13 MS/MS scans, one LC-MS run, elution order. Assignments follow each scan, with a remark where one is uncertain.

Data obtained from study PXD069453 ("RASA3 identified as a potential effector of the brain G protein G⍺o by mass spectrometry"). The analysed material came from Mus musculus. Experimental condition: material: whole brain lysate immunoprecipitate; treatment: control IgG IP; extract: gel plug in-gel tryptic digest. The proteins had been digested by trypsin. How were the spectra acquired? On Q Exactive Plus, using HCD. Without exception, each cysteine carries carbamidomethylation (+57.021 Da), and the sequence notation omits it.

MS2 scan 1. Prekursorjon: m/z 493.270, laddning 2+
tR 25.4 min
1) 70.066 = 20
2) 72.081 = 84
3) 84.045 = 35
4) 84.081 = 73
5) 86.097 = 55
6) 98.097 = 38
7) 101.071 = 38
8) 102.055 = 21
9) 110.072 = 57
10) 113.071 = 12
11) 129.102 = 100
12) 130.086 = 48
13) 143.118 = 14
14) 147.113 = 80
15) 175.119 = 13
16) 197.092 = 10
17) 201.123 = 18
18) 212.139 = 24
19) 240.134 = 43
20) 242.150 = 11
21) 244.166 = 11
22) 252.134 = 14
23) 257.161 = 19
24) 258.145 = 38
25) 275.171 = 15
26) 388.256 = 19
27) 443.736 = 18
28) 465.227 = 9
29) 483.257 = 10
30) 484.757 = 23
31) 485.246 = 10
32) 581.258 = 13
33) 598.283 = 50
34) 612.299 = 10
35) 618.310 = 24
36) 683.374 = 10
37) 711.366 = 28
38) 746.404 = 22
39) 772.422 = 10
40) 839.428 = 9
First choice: (+26)-VNKDDIQK
Match confidence: 0.65
What each peak is: 72.08 -> V immonium, 84.05 -> Q-NH3 immonium, 84.08 -> K-NH3 immonium, 86.10 -> L/I immonium, 98.10 -> a_1, 101.07 -> Q immonium, 129.10 -> y_1-H2O, 130.09 -> y_1-NH3, 147.11 -> y_1, 212.14 -> a_2, 240.13 -> b_2, 242.15 -> int IQ, 257.16 -> y_2-H2O, 258.15 -> y_2-NH3, 275.17 -> y_2, 388.26 -> y_3, 483.26 -> b_4, 484.76 -> p-NH3^2, 581.26 -> b_5-NH3, 598.28 -> b_5, 618.31 -> y_5, 683.37 -> a_6, 711.37 -> b_6, 746.40 -> y_6, 839.43 -> b_7

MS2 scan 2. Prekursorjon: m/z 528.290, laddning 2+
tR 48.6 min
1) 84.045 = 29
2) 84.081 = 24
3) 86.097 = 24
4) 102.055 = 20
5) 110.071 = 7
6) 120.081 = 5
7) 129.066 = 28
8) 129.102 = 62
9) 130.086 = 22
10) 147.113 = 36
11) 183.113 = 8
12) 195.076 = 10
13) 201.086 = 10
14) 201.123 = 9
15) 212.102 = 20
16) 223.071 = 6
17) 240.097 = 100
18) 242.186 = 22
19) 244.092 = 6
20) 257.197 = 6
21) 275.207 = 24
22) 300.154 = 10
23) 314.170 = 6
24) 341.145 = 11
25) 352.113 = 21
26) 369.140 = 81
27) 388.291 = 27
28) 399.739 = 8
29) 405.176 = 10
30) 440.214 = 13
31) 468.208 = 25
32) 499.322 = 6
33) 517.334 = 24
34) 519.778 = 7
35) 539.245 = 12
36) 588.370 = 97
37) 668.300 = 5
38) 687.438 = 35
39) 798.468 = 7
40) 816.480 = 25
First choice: E(-h2o)QEVAELKK
Match confidence: 0.85
Also possible: EQE(-h2o)VAELKK (confidence 0.05)
Matched intensity: 90% | Protein: Myosin-10 (Myh10, Q61879) | Residues: 1173-1181 | Species: Mus musculus | Stretches of unproven order: E1-Q2
What each peak is, taking the likeliest candidate: 84.05 -> a_1, 84.08 -> K-NH3 immonium, 86.10 -> L/I immonium, 102.06 -> E immonium, 129.10 -> y_1-H2O, 130.09 -> y_1-NH3, 147.11 -> y_1, 201.09 -> int AE, 212.10 -> a_2, 223.07 -> b_2-NH3, 240.10 -> b_2, 242.19 -> int LK, 257.20 -> y_2-H2O, 275.21 -> y_2, 300.15 -> int EVA, 314.17 -> int AEL, 341.15 -> a_3, 352.11 -> b_3-NH3, 369.14 -> b_3, 388.29 -> y_3, 399.74 -> y_7-H2O^2, 440.21 -> a_4, 468.21 -> b_4, 499.32 -> y_4-H2O, 517.33 -> y_4, 519.78 -> p-NH3^2, 539.25 -> b_5, 588.37 -> y_5, 687.44 -> y_6, 798.47 -> y_7-H2O, 816.48 -> y_7

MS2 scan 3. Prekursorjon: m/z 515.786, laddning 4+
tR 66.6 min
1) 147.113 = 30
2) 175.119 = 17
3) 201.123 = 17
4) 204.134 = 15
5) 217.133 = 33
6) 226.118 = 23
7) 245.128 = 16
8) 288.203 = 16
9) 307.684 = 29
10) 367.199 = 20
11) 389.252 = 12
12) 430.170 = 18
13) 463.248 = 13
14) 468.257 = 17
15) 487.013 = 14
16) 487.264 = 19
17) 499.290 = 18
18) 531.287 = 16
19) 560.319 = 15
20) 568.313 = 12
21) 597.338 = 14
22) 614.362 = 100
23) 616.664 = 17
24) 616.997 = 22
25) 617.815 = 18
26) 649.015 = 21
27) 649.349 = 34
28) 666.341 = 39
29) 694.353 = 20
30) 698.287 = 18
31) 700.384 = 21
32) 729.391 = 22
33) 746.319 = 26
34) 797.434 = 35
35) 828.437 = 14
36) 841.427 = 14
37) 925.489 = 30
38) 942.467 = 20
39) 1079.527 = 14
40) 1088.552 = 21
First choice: IPFIRPADQYKDPQNKK via the M+2 peak
Match confidence: 0.85
Matched intensity: 39% | Protein: Unconventional myosin-VI (Myo6, Q64331) | Residues: 1150-1166 | Species: Mus musculus | Stretches of unproven order: F3-K11, P13-Q14, N15-K16
What each peak is: 147.11 -> y_1, 307.68 -> y_5^2, 389.25 -> y_3, 468.26 -> int PQNK, 487.01 -> y_16^4, 487.26 -> y_16^4 M+1, 597.34 -> y_5-NH3, 614.36 -> y_5, 616.66 -> y_15^3, 617.00 -> y_15^3 M+1, 649.02 -> y_16^3, 649.35 -> y_16^3 M+1, 729.39 -> y_6

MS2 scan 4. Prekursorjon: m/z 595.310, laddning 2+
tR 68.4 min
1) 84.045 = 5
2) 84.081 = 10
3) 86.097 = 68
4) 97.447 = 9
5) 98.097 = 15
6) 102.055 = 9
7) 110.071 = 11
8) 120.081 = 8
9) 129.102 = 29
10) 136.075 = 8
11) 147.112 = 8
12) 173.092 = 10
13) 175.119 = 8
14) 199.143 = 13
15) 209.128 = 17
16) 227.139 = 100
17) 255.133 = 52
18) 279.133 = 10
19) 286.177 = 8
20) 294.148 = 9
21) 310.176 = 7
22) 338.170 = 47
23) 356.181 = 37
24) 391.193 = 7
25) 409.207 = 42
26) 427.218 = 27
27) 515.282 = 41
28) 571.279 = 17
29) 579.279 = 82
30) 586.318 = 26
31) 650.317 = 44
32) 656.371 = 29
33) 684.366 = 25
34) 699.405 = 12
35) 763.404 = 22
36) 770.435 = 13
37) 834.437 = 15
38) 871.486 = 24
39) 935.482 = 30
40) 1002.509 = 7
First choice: (+26)-EVTALAPSTM(ox)K
Match confidence: 0.90
Matched intensity: 80% | Protein: Actin, cytoplasmic 1 (Actb, Q3UBP6) | Residues: 316-326 | Species: Mus musculus | Stretches of unproven order: E1-V2, P7-T9
What each peak is: 84.05 -> E-H2O immonium, 84.08 -> K-NH3 immonium, 86.10 -> L/I immonium, 102.06 -> E immonium, 129.10 -> y_1-H2O, 147.11 -> y_1, 173.09 -> int TA, 227.14 -> a_2, 255.13 -> b_2, 286.18 -> int TAL, 294.15 -> y_2, 338.17 -> b_3-H2O, 356.18 -> b_3, 409.21 -> b_4-H2O, 427.22 -> b_4, 515.28 -> y_5-CH4SO, 579.28 -> y_5, 586.32 -> y_6-CH4SO, 650.32 -> y_6, 699.41 -> y_7-CH4SO, 763.40 -> y_7, 770.44 -> y_8-CH4SO, 834.44 -> y_8, 871.49 -> y_9-CH4SO, 935.48 -> y_9

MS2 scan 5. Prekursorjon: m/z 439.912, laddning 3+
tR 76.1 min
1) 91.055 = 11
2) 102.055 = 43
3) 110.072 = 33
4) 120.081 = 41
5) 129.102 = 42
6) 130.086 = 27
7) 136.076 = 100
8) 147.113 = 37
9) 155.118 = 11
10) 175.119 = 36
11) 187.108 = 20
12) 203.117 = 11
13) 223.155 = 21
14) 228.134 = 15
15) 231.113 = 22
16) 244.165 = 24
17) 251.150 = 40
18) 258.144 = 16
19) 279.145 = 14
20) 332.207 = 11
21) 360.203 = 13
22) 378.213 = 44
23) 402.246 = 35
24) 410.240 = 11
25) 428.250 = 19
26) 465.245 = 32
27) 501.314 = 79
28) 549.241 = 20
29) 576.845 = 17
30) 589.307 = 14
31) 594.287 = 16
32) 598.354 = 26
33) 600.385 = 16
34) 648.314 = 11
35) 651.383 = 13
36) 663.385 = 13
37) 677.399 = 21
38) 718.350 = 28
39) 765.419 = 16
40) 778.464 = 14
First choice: (ac)-HVVPNEVVVQR
Match confidence: 0.60
What each peak is: 102.06 -> E immonium, 110.07 -> H immonium, 175.12 -> y_1, 251.15 -> a_2, 279.15 -> b_2, 360.20 -> b_3-H2O, 378.21 -> b_3, 402.25 -> y_3, 410.24 -> int VVPN, 501.31 -> y_4, 589.31 -> b_5, 600.39 -> y_5, 718.35 -> b_6

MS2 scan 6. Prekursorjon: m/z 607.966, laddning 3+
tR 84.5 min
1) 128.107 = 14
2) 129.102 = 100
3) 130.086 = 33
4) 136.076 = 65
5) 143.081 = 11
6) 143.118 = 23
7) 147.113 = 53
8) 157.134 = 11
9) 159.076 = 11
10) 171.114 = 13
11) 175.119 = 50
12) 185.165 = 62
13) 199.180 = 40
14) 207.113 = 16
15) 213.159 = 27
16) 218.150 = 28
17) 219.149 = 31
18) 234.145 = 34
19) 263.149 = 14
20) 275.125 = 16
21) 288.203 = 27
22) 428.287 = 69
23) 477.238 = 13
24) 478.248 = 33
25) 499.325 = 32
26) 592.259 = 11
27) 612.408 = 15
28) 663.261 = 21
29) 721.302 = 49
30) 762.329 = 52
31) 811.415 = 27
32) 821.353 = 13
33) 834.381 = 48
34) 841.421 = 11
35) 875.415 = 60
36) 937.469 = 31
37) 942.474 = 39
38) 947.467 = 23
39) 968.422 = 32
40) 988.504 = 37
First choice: KM(ox)EEEVLLLEDQN(deam)SK
Match confidence: 0.70
Also possible: KM(ox)EEEVLLLEDQ(deam)NSK (confidence 0.30)
Protein: Myosin-10 (Myh10, Q61879) | Residues: 982-996 | Species: Mus musculus
What each peak is, taking the likeliest candidate: 129.10 -> y_1-H2O, 130.09 -> y_1-NH3, 147.11 -> y_1, 234.15 -> y_2, 477.24 -> y_4, 592.26 -> y_5, 663.26 -> b_5, 721.30 -> y_6, 762.33 -> b_6, 811.42 -> b_7-CH4SO, 834.38 -> y_7, 875.42 -> b_7, 947.47 -> y_8, 988.50 -> b_8

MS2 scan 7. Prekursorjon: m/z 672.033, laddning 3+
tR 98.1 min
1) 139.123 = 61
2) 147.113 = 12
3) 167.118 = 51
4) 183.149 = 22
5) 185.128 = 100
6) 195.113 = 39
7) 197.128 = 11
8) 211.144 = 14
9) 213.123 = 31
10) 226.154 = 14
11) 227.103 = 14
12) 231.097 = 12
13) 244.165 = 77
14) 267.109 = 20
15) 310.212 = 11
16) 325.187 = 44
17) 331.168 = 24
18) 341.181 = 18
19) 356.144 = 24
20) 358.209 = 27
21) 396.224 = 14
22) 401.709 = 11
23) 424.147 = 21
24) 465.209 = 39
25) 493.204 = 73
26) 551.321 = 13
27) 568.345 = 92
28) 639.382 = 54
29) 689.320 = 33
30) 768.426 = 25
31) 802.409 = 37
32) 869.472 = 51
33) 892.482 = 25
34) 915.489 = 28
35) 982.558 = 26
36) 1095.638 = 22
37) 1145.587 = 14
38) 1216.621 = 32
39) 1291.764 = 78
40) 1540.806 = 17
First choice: no confident match

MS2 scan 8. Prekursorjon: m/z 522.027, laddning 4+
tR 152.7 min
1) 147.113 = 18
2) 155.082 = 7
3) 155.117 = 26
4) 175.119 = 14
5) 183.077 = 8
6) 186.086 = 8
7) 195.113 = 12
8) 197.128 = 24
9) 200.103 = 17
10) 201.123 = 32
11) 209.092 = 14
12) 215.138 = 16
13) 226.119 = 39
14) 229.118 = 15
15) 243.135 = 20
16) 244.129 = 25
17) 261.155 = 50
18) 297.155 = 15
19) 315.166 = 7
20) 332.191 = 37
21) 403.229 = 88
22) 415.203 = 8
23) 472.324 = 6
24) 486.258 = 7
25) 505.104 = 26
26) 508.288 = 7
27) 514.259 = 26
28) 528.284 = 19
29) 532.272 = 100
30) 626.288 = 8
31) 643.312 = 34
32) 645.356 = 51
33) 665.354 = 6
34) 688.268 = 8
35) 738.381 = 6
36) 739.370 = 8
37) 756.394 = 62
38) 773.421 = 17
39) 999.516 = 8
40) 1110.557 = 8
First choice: (+26)-KMEIDLKDLEAQIEAANK
Match confidence: 0.90
Matched intensity: 79% | Protein: Myosin-10 (Myh10, Q61879) | Residues: 1621-1638 | Species: Mus musculus | Stretches of unproven order: M2-E3, K7-D8, L9-A11
What each peak is: 147.11 -> y_1, 155.12 -> b_1, 186.09 -> int AN, 200.10 -> int AQ, 201.12 -> int ID-CO, 215.14 -> int EI-CO, 229.12 -> int ID, 243.14 -> int EI, 244.13 -> y_2-NH3, 261.16 -> y_2, 315.17 -> y_3-NH3, 332.19 -> y_3, 403.23 -> y_4, 415.20 -> b_3, 486.26 -> int KDLE, 514.26 -> y_5-H2O, 528.28 -> b_4, 532.27 -> y_5, 626.29 -> b_5-NH3, 643.31 -> b_5, 645.36 -> y_6, 665.35 -> y_12^2, 738.38 -> b_6-H2O, 739.37 -> b_6-NH3, 756.39 -> b_6, 773.42 -> y_7, 999.52 -> b_8

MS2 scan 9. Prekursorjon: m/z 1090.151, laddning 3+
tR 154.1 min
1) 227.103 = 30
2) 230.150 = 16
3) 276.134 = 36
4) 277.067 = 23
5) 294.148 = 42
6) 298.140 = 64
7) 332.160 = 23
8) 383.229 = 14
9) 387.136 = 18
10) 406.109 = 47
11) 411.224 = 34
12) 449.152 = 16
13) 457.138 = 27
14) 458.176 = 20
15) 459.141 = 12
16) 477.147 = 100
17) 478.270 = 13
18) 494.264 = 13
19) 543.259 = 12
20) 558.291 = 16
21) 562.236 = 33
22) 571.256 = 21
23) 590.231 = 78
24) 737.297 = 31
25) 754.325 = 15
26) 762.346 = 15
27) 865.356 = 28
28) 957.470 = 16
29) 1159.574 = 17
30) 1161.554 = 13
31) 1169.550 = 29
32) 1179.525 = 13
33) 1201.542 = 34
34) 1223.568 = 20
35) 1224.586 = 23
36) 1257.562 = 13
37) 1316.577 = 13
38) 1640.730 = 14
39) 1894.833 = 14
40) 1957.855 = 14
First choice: CPETLFQPSFIGMES(ph)AGIHETTYNSIMK
Match confidence: 0.30
Also possible: CPETLFQPS(ph)FIGMESAGIHETTYNSIMK (confidence 0.15); CPET(ph)LFQPSFIGMESAGIHETTYNSIMK (confidence 0.05)
What each peak is, taking the likeliest candidate: 387.14 -> b_3, 478.27 -> y_4, 957.47 -> y_8, 1223.57 -> y_10, 1257.56 -> b_22^2

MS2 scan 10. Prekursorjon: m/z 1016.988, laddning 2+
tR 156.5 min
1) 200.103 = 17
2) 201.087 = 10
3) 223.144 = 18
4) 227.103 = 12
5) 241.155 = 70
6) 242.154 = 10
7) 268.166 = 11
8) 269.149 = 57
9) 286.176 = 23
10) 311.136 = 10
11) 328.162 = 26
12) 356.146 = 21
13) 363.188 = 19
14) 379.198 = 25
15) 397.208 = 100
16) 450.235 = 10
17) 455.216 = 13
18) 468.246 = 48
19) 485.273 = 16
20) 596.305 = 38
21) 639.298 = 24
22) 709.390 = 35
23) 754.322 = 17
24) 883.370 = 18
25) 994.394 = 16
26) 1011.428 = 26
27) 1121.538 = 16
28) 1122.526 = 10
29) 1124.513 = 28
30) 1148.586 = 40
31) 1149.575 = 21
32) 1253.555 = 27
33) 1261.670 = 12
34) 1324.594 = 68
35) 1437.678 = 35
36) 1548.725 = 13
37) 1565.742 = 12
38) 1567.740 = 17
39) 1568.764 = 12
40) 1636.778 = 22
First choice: (+26)-ELQAQIAELQEDFESEK
Match confidence: 0.90
Matched intensity: 73% | Protein: Myosin-10 (Myh10, Q61879) | Residues: 1115-1131 | Species: Mus musculus | Stretches of unproven order: E1-L2, F13-E14, S15-K17
What each peak is: 200.10 -> int QA, 201.09 -> int AE, 241.16 -> a_2, 269.15 -> b_2, 328.16 -> int QAQ, 363.19 -> y_3, 379.20 -> b_3-H2O, 397.21 -> b_3, 450.24 -> b_4-H2O, 468.25 -> b_4, 596.31 -> b_5, 639.30 -> y_5, 709.39 -> b_6, 754.32 -> y_6, 883.37 -> y_7, 994.39 -> y_8-NH3, 1011.43 -> y_8, 1124.51 -> y_9, 1253.56 -> y_10, 1324.59 -> y_11, 1437.68 -> y_12, 1565.74 -> y_13, 1636.78 -> y_14

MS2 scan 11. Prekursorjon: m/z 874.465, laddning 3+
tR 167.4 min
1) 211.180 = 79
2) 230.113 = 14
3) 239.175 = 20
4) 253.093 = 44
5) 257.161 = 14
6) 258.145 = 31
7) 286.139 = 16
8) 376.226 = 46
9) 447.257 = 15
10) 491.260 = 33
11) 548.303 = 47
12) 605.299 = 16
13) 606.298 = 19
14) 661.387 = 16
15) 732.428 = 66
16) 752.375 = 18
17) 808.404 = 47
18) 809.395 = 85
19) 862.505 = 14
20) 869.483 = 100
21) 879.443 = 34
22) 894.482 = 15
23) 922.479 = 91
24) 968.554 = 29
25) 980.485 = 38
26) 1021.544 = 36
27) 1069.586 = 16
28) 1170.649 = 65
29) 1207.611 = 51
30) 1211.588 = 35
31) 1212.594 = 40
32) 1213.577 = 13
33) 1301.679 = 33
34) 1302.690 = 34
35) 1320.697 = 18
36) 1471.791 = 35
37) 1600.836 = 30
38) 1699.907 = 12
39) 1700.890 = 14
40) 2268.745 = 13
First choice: (+26)-VIHDNFGIVEGLMTTVHAITATQK
Match confidence: 0.85
Matched intensity: 76% | Stretches of unproven order: V1-I2, H3-D4, A21-K24
What each peak is: 211.18 -> a_2, 230.11 -> int TQ, 239.18 -> b_2, 253.09 -> int HD, 257.16 -> y_2-H2O, 258.15 -> y_2-NH3, 286.14 -> int VEG, 447.26 -> y_4, 491.26 -> b_4, 548.30 -> y_5, 605.30 -> b_5, 661.39 -> y_6, 732.43 -> y_7, 752.38 -> b_6, 809.40 -> b_7, 869.48 -> y_8, 894.48 -> a_8, 922.48 -> b_8, 968.55 -> y_9, 1021.54 -> b_9, 1170.65 -> y_11, 1207.61 -> b_11, 1301.68 -> y_12, 1302.69 -> b_12-H2O, 1320.70 -> b_12, 1471.79 -> y_14, 1600.84 -> y_15, 1699.91 -> y_16

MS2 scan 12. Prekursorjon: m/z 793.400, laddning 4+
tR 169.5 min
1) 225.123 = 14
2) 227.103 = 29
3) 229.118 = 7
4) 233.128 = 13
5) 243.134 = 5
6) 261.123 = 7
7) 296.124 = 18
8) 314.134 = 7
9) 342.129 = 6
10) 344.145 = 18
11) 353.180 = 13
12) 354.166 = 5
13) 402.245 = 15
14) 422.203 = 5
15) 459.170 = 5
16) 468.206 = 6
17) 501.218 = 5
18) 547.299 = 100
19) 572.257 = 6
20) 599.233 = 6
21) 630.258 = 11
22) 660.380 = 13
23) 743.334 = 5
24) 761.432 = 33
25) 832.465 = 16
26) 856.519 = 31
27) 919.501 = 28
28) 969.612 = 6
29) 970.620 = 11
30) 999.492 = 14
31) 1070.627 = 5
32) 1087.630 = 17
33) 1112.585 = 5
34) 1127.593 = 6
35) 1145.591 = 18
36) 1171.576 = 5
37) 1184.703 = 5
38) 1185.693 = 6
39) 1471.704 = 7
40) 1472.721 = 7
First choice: (ac)-LSEEELKQLENVLDDLDPESATLPAGFR
Match confidence: 0.40
What each peak is: 225.12 -> b_2-H2O, 227.10 -> int PE, 229.12 -> int LD, 243.13 -> b_2, 296.12 -> int PES-H2O, 314.13 -> int PES, 342.13 -> int DPE, 344.15 -> int LDD, 354.17 -> b_3-H2O, 459.17 -> int DDLD, 501.22 -> b_4, 547.30 -> y_5, 630.26 -> b_5, 660.38 -> y_6, 743.33 -> b_6, 761.43 -> y_7, 832.47 -> y_8, 919.50 -> y_9, 999.49 -> b_8, 1112.59 -> b_9, 1127.59 -> y_11-H2O, 1145.59 -> y_11, 1471.70 -> y_14-NH3

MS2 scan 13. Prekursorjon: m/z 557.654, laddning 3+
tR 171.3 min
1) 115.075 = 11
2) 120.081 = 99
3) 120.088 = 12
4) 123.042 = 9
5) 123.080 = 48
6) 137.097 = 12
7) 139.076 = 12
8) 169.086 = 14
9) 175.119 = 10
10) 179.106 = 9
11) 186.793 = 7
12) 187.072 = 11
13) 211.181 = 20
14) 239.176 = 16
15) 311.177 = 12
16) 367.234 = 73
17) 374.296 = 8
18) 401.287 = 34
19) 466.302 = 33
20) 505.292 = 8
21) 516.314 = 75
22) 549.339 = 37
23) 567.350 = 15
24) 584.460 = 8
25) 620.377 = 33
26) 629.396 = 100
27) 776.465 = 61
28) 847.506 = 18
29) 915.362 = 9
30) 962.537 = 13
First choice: (+26)-IVQVTAADAFLDLIR
Match confidence: 0.90
Matched intensity: 78% | Protein: Excitatory amino acid transporter 1 (Slc1a3, P56564) | Residues: 161-175 | Species: Mus musculus | Stretches of unproven order: I1-V2
What each peak is: 120.08 -> F immonium, 175.12 -> y_1, 187.07 -> int AD, 211.18 -> a_2, 239.18 -> b_2, 367.23 -> b_3, 401.29 -> y_3, 466.30 -> b_4, 516.31 -> y_4, 549.34 -> b_5-H2O, 567.35 -> b_5, 620.38 -> b_6-H2O, 629.40 -> y_5, 776.47 -> y_6, 847.51 -> y_7, 962.54 -> y_8